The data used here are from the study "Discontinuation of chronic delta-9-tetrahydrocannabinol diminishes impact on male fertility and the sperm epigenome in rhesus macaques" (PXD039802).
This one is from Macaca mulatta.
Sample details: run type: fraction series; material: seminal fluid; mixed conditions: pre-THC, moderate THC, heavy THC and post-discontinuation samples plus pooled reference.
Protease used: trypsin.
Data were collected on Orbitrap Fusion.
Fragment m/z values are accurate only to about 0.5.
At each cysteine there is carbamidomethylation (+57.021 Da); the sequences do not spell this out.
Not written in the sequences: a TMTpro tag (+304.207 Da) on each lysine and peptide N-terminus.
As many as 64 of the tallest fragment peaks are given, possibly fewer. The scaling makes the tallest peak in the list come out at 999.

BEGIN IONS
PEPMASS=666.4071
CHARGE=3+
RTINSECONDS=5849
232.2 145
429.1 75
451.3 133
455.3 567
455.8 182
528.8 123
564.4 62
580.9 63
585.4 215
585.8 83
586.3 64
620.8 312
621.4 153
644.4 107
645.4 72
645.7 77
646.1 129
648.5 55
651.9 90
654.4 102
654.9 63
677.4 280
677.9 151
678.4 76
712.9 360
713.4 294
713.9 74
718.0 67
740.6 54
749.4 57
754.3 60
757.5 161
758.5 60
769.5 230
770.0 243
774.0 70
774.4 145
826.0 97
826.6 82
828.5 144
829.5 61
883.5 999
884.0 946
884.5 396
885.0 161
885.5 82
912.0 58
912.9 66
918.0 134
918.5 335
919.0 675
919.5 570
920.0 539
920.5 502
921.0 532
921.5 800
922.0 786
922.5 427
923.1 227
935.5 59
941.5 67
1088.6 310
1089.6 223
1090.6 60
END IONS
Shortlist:
* GKDFLALALLDGR - 99%
Formula: C79[13C]14H155N19[15N]4O24 | Calculated monoisotopic mass: 1996.1966 Da | Error: +1.4 ppm | Intensity explained: 31% | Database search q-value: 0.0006 | Protein match: Agrin (AGRN, A0A1D5QLN8) | Location: 1416-1428 | Species: Macaca mulatta
Peak identities:
mz,ion
232.2,y_2
455.3,b_3 2+
528.8,b_4 2+
585.4,b_5 2+
620.8,b_6 2+
644.4,y_6
677.4,b_7 2+
712.9,b_8 2+
757.5,y_7
758.5,y_7 isotope
770.0,b_9 2+
826.0,b_10 2+
828.5,y_8
829.5,y_8 isotope
883.5,b_11 2+
912.0,b_12 2+
941.5,y_9
1088.6,y_10
1089.6,y_10 isotope